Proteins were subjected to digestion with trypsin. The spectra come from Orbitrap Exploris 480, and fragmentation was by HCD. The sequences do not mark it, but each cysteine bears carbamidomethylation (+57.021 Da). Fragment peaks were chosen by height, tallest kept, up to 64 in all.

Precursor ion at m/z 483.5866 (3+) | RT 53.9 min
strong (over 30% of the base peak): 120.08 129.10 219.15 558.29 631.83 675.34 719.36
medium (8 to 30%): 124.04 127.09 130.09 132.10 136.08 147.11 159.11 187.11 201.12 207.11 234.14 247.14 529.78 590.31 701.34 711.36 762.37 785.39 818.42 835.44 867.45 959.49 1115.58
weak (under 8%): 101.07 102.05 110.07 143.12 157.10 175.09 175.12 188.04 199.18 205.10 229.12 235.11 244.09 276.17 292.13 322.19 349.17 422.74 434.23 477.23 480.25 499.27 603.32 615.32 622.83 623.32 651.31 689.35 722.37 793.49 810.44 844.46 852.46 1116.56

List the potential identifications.
VSFGVDQIRDNAK (confidence 0.99)

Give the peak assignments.
101.07: immonium Q
120.08: immonium F
129.10: y1-H2O
130.09: y1-NH3
147.11: y1
157.10: internal-GV
159.11: a2
187.11: b2
201.12: y2-NH3
205.10: internal-FG
207.11: internal-SF-CO
235.11: internal-SF
244.09: internal-DQ
292.13: internal-SFG
422.74: y7(2+)
480.25: y8(2+)
529.78: y9(2+)
558.29: y10(2+)
603.32: y5
631.83: y11(2+)
675.34: y12(2+)
844.46: y7
959.49: y8
1115.58: y10

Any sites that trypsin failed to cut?
Missed cleavage count: 1; located after R9.

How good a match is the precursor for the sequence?
The expected m/z is 483.5879, making the error -2.7 ppm.

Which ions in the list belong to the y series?
y1, y5, y7, y8, y9, y10, y11 and y12.

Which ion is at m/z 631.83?
The signal at m/z 631.83 corresponds to y11(2+), namely the last 11 residues (FGVDQIRDNAK), charge 2+.